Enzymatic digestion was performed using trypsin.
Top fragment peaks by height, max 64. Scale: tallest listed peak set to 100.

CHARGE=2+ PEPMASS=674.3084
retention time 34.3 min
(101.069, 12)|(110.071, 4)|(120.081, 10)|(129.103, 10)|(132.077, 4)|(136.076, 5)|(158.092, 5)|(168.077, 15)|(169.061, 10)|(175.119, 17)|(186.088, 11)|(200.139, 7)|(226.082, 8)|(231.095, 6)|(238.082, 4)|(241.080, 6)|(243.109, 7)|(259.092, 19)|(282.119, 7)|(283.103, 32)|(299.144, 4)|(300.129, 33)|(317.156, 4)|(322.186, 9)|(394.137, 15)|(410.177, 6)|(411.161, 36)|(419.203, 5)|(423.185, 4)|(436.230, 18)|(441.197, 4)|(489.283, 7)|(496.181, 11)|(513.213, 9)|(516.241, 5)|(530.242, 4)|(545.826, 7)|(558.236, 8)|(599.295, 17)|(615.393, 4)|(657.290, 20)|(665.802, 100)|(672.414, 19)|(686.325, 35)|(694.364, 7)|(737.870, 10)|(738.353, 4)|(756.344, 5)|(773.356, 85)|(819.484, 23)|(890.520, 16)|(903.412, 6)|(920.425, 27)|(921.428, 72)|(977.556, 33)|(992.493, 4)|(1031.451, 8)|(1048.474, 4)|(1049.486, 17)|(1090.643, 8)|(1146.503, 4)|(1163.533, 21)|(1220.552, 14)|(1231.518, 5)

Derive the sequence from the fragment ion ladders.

The neutral mass calculated from the precursor m/z 674.3084 and charge 2+ is 1346.602 Da.

The y series is read from the C-terminus and starts from water plus a proton (19.018):
y1 175.119: +156.101 = R
y2 322.186: +147.067 = F
y3 436.230: +114.044 = N
y4 599.295: +163.065 = Y
y5 686.325: +87.030 = S
y6 773.356: +87.031 = S
y7 920.425: +147.069 = F
y8 1048.474: +128.049 = Q
Between the last y ion and the whole peptide (MH+): 299.14 = a gap, left open

The b-ion series, read from the N-terminus, with a start of 1.007 (one proton):
b2 186.088: +185.081 = a gap, perhaps A + N, or G + Q
b3 300.129: +114.041 = N

So far the sequence reads [185.081]NQFSSYNFR, with masses in place of the unread parts.

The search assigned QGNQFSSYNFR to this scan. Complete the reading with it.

185.081 Da is QG, whose residues add up to 185.080.
Its calculated mass is 1346.600 Da, and the precursor gives 1346.602.

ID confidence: 99%
Peak assignments: 175.119 is y1+ | 322.186 is y2+ | 436.230 is y3+ | 599.295 is y4+ | 686.325 is y5+ | 773.356 is y6+ | 920.425 is y7+ | 1048.474 is y8+ | 186.088 is b2+ | 300.129 is b3+ | 419.203 is y3-NH3+ | 1031.451 is y8-NH3+ | 168.077 is b2-H2O+ | 169.061 is b2-NH3+ | 282.119 is b3-H2O+ | 283.103 is b3-NH3+ | 410.177 is b4-H2O+ | 411.161 is b4-NH3+ | 101.069 is a1+ | 158.092 is a2+ | 243.109 is int(NQ) | 120.081 is imm F | 136.076 is imm Y